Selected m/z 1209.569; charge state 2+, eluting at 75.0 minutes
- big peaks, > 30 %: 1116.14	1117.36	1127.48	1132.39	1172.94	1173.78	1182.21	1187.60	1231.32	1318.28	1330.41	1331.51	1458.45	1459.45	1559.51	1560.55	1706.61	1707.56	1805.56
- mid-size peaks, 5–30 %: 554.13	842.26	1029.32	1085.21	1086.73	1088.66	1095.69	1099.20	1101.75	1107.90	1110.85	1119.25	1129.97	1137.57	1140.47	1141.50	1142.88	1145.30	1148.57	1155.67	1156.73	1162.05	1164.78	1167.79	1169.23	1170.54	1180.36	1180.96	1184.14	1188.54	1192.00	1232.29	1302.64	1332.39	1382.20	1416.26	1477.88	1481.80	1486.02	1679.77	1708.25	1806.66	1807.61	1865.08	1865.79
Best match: NNVATLVFTQVDSSDSGEYICR
Chance of being right: 90%
Chemical formula: C102H160N28O38S; Matched intensity: 41%; Backbone bonds with an ion: 9 of 21; Stretches of unproven order: N1-L6, S14-E18, Y19-R22
Peak annotations:
1706.61	y15
1116.14	y10
1231.32	y11
1330.41	y12
1707.56	y15 M+1
1331.51	y12 M+1
1805.56	y16
1458.45	y13
1559.51	y14
1187.60	b11
1560.55	y14 M+1
1170.54	b11-NH3
1232.29	y11 M+1
1029.32	y9
842.26	b8-NH3
1099.20	y10-NH3
1806.66	y16 M+1
1188.54	b11 M+1
554.13	y4
1302.64	b12

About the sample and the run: The proteins had been digested by trypsin. The fragmentation method was CID. The fragment scans are low resolution (about ±0.5 m/z).